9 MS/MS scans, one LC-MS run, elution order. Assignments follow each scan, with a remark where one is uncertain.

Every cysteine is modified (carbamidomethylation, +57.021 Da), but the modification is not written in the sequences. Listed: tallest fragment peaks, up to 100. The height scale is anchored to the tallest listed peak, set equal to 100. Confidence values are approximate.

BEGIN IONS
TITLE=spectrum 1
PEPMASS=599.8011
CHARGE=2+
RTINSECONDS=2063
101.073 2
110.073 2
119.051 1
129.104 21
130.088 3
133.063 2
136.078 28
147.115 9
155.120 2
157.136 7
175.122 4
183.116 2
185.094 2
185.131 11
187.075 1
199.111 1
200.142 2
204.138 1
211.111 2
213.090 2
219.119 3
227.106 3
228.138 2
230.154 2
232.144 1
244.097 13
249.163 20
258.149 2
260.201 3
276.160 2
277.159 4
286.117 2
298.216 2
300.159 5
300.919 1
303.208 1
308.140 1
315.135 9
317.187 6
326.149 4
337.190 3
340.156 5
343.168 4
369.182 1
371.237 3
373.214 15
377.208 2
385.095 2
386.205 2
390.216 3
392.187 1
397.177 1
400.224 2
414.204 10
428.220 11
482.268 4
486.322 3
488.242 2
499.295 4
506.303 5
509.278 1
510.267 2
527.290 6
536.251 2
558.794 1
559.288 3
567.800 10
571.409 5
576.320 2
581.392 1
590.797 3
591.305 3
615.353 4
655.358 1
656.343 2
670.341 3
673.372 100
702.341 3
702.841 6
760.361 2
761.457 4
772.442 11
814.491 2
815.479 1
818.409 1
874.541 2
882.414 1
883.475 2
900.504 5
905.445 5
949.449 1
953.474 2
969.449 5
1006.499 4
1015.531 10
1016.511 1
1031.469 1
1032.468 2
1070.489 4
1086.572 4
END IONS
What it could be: {"KTSGAMM[Oxidation]MLGR": 0.35, "KTSGAMMM[Oxidation]LGR": 0.25, "KTSGAM[Oxidation]MMLGR": 0.25}
These differ only in where the modification sits.
Taxon: Brochothrix thermosphacta
Annotated peaks, assuming the first: y1 = 175.12 | y2 = 232.14 | y8 = 882.41 | y9 = 969.45 | y10 = 1070.49 | b2 = 230.15 | b3 = 317.19 | y8-64 = 818.41 | y9-64 = 905.45 | y10-64 = 1006.50 | b3-17 = 300.16 | b5-17 = 428.22 | b9-18 = 949.45 | p-64^2+ = 567.80 | p-18^2+ = 590.80

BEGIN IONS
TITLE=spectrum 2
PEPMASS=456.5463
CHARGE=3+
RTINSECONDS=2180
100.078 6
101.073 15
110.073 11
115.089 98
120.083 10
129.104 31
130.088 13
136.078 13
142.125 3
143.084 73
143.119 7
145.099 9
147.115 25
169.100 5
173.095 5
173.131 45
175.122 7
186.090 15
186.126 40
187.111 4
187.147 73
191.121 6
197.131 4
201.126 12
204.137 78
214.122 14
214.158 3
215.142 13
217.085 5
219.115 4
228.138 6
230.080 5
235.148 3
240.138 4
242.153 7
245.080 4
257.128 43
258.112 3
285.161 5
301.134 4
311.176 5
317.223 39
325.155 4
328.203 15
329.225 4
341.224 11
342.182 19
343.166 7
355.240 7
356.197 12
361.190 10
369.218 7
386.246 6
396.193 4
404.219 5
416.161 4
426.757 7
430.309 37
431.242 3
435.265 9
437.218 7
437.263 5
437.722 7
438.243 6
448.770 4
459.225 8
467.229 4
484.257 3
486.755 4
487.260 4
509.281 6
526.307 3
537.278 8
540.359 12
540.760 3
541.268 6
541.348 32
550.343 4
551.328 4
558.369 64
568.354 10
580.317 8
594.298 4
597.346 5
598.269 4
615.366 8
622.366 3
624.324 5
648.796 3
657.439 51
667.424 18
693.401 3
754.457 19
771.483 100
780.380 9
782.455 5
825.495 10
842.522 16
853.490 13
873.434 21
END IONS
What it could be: {"ATDYHWTTNMK": 0.90}
Precursor mass error: +14.2 ppm; Bonds covered: 7 of 10; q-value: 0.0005; Taxon: Brochothrix thermosphacta
Annotated peaks: y1 = 147.12 | y5 = 594.30 | y6 = 780.38 | y7^2+ = 459.23 | y8^2+ = 540.76 | y9^2+ = 598.27 | y10^2+ = 648.80 | b2 = 173.10 | y1-18 = 129.10 | y1-17 = 130.09 | a2 = 145.10 | Imm-H = 110.07 | Imm-Y = 136.08
Another precursor seems to contribute: AANVQLIGK, charge 2, m/z 457.28; its peaks: b2 = 143.08 | y2 = 204.14 | b3 = 257.13 | y3 = 317.22 | b4 = 356.20 | y4 = 430.31 | b5 = 484.26 | y5 = 558.37 | b6 = 597.35 | y6 = 657.44 | y7 = 771.48 | y8 = 842.52

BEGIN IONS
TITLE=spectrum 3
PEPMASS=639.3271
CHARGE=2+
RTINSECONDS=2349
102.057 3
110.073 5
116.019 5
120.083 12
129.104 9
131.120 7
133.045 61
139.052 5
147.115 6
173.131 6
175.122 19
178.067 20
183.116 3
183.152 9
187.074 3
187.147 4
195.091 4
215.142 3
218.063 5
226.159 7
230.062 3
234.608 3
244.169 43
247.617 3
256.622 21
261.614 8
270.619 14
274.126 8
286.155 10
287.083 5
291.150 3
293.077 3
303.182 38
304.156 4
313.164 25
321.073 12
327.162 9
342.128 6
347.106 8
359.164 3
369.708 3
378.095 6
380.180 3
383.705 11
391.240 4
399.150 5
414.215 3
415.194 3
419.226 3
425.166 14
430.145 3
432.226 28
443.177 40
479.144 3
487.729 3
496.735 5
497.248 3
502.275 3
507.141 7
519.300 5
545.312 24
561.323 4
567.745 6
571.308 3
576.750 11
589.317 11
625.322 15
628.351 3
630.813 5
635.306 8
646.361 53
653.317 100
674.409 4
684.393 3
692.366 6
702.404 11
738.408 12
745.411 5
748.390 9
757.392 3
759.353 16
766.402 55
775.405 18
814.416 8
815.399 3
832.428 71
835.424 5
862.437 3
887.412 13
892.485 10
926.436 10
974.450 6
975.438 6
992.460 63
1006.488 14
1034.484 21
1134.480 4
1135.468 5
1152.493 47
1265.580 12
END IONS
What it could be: {"REPNFDQFPK": 0.90}
Precursor mass error: +15.3 ppm; Bonds covered: 5 of 9; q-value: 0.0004; Taxon: Brochothrix thermosphacta
Annotated peaks: y1 = 147.12 | y2 = 244.17 | y3 = 391.24 | y4 = 519.30 | b2 = 286.16 | b6 = 759.35 | b6^2+ = 380.18 | b7 = 887.41 | b8 = 1034.48 | y1-18 = 129.10 | y2-18 = 226.16 | y4-17 = 502.28 | a8 = 1006.49 | p-17^2+ = 630.81 | Imm-E = 102.06 | Imm-F = 120.08
Another precursor seems to contribute: HGM[Oxidation]TPIICCGETLEQR, charge 3, m/z 639.97; its peaks: y1 = 175.12 | b2 = 195.09 | y2 = 303.18 | b3 = 342.13 | y3 = 432.23 | b4 = 443.18 | y4 = 545.31 | y5 = 646.36 | b6 = 653.32 | b7 = 766.40 | y6 = 775.41 | y7 = 832.43 | b8 = 926.44 | y8 = 992.46 | y9 = 1152.49 | y10 = 1265.58

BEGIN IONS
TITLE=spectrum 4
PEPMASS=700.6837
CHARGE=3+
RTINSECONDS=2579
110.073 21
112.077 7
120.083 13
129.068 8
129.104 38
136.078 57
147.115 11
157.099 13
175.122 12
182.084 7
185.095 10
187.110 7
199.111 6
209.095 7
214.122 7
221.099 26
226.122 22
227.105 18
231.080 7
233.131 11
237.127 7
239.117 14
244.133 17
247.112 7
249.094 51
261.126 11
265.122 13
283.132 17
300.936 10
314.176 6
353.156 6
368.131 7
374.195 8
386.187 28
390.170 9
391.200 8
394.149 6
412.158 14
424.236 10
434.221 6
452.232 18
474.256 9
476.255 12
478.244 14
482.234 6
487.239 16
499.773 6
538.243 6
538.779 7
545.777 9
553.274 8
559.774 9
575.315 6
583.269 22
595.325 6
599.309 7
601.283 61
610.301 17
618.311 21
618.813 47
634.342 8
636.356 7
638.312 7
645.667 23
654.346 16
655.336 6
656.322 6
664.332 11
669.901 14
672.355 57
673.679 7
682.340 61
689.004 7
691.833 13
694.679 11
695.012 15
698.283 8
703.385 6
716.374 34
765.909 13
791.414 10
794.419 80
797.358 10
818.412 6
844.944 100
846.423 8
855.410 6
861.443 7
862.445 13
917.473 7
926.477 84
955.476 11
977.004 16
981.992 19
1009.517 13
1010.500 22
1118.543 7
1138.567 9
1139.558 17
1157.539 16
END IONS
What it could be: {"M[Oxidation]TYTGVNQILTDRDEATR": 0.99}
Precursor mass error: +16.1 ppm; Bonds covered: 12 of 17; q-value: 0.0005; Taxon: Brochothrix thermosphacta
Annotated peaks: y1 = 175.12 | y4 = 476.26 | y6^2+ = 374.20 | y8^2+ = 482.23 | y9^2+ = 538.78 | y10^2+ = 595.33 | y12^2+ = 716.37 | y13^2+ = 765.91 | y14^2+ = 794.42 | y15^2+ = 844.94 | y16^2+ = 926.48 | y17^2+ = 977.00 | b2 = 249.09 | b3 = 412.16 | y16-18^2+ = 917.47 | b2-64 = 185.10 | b2-18 = 231.08 | b3-18 = 394.15 | a2 = 221.10 | p-18^3+ = 694.68 | p-17^3+ = 695.01 | Imm-Y = 136.08

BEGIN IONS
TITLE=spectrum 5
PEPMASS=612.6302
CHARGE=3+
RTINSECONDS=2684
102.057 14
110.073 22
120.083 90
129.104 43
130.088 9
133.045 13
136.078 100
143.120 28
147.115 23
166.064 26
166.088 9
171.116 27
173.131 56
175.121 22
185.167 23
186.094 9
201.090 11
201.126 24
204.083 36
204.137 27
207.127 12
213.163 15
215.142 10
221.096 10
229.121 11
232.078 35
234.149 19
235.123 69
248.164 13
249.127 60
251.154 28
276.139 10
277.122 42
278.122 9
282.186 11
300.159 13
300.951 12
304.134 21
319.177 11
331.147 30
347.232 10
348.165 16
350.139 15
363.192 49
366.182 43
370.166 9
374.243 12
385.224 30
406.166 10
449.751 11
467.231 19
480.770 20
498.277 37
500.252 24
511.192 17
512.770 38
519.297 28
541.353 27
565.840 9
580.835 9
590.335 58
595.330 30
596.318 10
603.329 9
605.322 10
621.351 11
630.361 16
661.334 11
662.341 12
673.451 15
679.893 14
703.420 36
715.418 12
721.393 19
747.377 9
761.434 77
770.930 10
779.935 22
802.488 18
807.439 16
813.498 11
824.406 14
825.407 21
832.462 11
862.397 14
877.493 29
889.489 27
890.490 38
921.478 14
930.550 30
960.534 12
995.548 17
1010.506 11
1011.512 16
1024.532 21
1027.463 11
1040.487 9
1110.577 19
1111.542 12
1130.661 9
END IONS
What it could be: {"CAVM[Oxidation]TFDPHPSMVLSK": 0.99}
Precursor mass error: +14.8 ppm; Bonds covered: 9 of 15; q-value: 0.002
Annotated peaks: y1 = 147.12 | y2 = 234.15 | y3 = 347.23 | y7 = 761.43 | y8^2+ = 449.75 | y9 = 995.55 | y9^2+ = 498.28 | y10 = 1110.58 | b2 = 232.08 | b3 = 331.15 | y1-18 = 129.10 | y1-17 = 130.09 | y4-17^2+ = 215.14 | a1 = 133.05 | a2 = 204.08 | int(M[Oxidation]TFD) = 511.19 | Imm-H = 110.07 | Imm-F = 120.08
Another precursor seems to contribute: SIM[Oxidation]GVM[Oxidation]SLGIGK, charge 2, m/z 612.83; its peaks: b2 = 201.13 | y2 = 204.14 | b3 = 348.17 | y4 = 374.24 | y9 = 877.49 | y10 = 1024.53

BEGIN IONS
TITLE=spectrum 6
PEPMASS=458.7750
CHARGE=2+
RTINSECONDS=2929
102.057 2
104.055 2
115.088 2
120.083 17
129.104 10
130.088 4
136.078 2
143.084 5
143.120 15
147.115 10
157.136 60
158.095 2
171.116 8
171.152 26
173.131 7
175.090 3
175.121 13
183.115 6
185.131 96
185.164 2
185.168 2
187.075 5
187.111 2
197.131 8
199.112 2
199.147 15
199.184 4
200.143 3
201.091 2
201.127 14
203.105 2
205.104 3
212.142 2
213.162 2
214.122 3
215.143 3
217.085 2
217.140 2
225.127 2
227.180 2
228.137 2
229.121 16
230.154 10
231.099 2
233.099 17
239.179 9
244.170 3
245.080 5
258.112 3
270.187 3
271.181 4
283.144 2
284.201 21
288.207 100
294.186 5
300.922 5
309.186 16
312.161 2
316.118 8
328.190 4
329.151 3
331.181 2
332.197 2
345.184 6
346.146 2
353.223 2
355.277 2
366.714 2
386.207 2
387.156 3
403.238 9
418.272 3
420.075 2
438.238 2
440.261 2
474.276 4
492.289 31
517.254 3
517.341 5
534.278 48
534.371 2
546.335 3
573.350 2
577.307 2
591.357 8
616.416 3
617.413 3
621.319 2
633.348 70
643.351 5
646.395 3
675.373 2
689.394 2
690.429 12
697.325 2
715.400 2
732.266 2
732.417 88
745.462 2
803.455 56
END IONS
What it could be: {"IAVVMDLR": 0.99}
Precursor mass error: +15.6 ppm; Bonds covered: 7 of 7; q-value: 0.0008
Annotated peaks: y1 = 175.12 | y2 = 288.21 | y3 = 403.24 | y4 = 534.28 | y5 = 633.35 | y6 = 732.42 | y6^2+ = 366.71 | y7 = 803.46 | b2 = 185.13 | b3 = 284.20 | y1-17 = 158.10 | y2-17 = 271.18 | y3-17 = 386.21 | y4-17 = 517.25 | a2 = 157.14 | int(AV-28) = 143.12 | int(AV) = 171.12 | int(VV-28) = 171.15 | int(VV) = 199.15 | int(AVV) = 270.19 | int(VMD) = 346.15 | Imm-M = 104.06
Another precursor seems to contribute: LDVVPTFK, charge 2, m/z 459.77; its peaks: y1 = 147.12 | b2 = 229.12 | y2 = 294.19 | b3 = 328.19 | y4 = 492.29 | y5 = 591.36 | y6 = 690.43

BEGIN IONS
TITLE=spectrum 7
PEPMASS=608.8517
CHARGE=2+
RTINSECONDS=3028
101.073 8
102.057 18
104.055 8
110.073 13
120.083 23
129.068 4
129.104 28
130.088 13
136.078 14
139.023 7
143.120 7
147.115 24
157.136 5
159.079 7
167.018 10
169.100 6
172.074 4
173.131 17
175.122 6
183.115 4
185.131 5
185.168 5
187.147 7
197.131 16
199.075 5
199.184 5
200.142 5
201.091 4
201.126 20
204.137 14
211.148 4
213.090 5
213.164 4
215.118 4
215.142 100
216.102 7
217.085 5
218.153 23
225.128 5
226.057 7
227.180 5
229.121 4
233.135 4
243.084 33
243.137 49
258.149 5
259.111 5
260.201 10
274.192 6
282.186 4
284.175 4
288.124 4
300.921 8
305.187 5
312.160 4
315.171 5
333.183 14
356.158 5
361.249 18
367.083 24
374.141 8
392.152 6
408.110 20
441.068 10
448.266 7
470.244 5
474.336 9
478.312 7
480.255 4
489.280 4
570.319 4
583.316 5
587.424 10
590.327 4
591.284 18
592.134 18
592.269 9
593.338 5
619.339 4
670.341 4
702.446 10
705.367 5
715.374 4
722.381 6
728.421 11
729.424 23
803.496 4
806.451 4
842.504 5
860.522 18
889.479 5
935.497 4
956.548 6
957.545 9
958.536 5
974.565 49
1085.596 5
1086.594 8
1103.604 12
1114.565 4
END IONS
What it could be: {"LENGTDLLTLK": 0.99}
Precursor mass error: +14.6 ppm; Bonds covered: 10 of 10; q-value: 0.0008; Taxon: Brochothrix thermosphacta
Annotated peaks: y1 = 147.12 | y2 = 260.20 | y3 = 361.25 | y4 = 474.34 | y5 = 587.42 | y6 = 702.45 | y7 = 803.50 | y8 = 860.52 | y9 = 974.57 | y10 = 1103.60 | b2 = 243.14 | y1-18 = 129.10 | y1-17 = 130.09 | y8-18 = 842.50 | y9-18 = 956.55 | y9-17 = 957.55 | y10-18 = 1085.60 | y10-17 = 1086.59 | b2-18 = 225.13 | a2 = 215.14 | Imm-E = 102.06

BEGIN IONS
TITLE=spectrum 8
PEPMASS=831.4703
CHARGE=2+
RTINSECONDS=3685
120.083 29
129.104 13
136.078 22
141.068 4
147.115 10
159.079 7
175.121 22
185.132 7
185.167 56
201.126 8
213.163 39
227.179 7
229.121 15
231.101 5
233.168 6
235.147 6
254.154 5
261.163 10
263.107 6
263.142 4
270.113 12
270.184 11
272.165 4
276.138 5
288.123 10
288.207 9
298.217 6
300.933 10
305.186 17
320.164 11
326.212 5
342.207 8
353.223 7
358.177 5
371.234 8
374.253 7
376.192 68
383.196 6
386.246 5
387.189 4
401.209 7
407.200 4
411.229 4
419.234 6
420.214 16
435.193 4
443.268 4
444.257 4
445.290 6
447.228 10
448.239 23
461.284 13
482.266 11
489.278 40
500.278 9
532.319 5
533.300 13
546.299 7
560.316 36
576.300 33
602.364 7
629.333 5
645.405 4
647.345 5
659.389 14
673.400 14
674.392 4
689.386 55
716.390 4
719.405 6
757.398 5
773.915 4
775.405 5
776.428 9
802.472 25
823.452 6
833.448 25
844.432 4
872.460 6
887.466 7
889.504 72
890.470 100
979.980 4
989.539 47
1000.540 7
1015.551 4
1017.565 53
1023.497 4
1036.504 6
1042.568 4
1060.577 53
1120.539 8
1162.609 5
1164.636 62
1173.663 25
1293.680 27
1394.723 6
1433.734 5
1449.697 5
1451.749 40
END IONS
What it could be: {"IDFLLAVGGGSVIDGTK": 0.99}
Precursor mass error: +13.5 ppm; Bonds covered: 13 of 16; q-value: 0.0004
Annotated peaks: y1 = 147.12 | y3 = 305.19 | y4 = 420.21 | y5 = 533.30 | y7 = 719.41 | y8 = 776.43 | y9 = 833.45 | y10 = 890.47 | y11 = 989.54 | y12 = 1060.58 | y13 = 1173.66 | b2 = 229.12 | b3 = 376.19 | b4 = 489.28 | b5 = 602.36 | b6 = 673.40 | y1-18 = 129.10 | y10-18 = 872.46 | y12-18 = 1042.57 | b3-18 = 358.18 | a2 = 201.13 | a4 = 461.28 | a6 = 645.41 | int(LLA) = 298.22 | int(FLLA) = 445.29 | Imm-F = 120.08
Another precursor seems to contribute: VLGTEFQSILQCIR, charge 2, m/z 832.46; its peaks: y1 = 175.12 | b2 = 213.16 | b3 = 270.18 | y2 = 288.21 | b4 = 371.23 | y3 = 448.24 | b5 = 500.28 | y4 = 576.30 | b6 = 647.35 | y5 = 689.39 | b7 = 775.41 | y6 = 802.47 | y7 = 889.50 | y8 = 1017.57 | y9 = 1164.64 | y10 = 1293.68 | y11 = 1394.72 | y12 = 1451.75

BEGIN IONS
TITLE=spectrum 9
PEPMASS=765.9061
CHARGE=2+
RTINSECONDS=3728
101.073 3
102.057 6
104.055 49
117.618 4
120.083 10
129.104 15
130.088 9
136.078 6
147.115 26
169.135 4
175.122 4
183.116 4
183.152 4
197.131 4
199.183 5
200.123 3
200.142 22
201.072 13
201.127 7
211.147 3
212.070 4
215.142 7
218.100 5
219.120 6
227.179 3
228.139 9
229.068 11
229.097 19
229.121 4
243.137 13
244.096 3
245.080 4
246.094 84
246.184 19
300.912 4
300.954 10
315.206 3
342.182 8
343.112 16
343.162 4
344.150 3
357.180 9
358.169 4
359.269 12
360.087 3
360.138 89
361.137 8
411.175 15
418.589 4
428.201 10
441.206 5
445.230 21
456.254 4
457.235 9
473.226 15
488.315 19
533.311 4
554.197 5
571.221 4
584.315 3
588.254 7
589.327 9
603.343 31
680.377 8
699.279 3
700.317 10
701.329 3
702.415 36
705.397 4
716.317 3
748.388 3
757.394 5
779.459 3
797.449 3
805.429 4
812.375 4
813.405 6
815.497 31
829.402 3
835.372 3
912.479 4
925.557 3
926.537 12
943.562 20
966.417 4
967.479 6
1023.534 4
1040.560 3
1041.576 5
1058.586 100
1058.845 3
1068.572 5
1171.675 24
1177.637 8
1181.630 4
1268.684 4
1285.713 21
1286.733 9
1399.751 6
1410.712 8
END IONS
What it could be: {"MNNIDQLVDEIVK": 0.99}
Precursor mass error: +14.2 ppm; Bonds covered: 12 of 12; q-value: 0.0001; Taxon: Brochothrix thermosphacta
Annotated peaks: y1 = 147.12 | y2 = 246.18 | y3 = 359.27 | y4 = 488.32 | y5 = 603.34 | y6 = 702.42 | y7 = 815.50 | y8 = 943.56 | y9 = 1058.59 | y10 = 1171.68 | y11 = 1285.71 | y12 = 1399.75 | b2 = 246.09 | b3 = 360.14 | b4 = 473.23 | b5 = 588.25 | b6 = 716.32 | b7 = 829.40 | y1-18 = 129.10 | y1-17 = 130.09 | y8-18 = 925.56 | y8-17 = 926.54 | y9-17 = 1041.58 | y11-17 = 1268.68 | b2-17 = 229.07 | b3-17 = 343.11 | b5-17 = 571.22 | b6-17 = 699.28 | b7-17 = 812.38 | a2 = 218.10 | a4 = 445.23 | p-17^2+ = 757.39 | int(NI-28) = 200.14 | int(ID-28) = 201.13 | int(EI-28) = 215.14 | int(NI) = 228.14 | int(NN) = 229.10 | int(ID) = 229.12 | int(EI) = 243.14 | int(DQ) = 244.10 | int(DE) = 245.08 | int(NNI) = 342.18 | int(VDE) = 344.15 | int(IDQ) = 357.18 | int(DEI) = 358.17 | int(DQLV) = 456.25 | int(LVDE) = 457.24 | Imm-Q = 101.07 | Imm-E = 102.06 | Imm-M = 104.06

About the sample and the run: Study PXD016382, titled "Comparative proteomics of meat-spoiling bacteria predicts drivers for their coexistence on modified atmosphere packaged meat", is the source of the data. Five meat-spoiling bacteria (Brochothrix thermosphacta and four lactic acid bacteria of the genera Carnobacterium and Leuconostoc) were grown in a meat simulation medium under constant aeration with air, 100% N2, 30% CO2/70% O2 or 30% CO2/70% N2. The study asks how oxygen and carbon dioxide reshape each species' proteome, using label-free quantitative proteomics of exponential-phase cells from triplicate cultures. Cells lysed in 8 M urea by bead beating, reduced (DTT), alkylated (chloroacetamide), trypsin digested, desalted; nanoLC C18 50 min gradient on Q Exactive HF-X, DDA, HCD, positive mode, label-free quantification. The sample: material: bacterial cells; medium: meat simulation medium; time: exponential growth phase. Cleaved with trypsin. Acquisition: HCD on Q Exactive HF-X.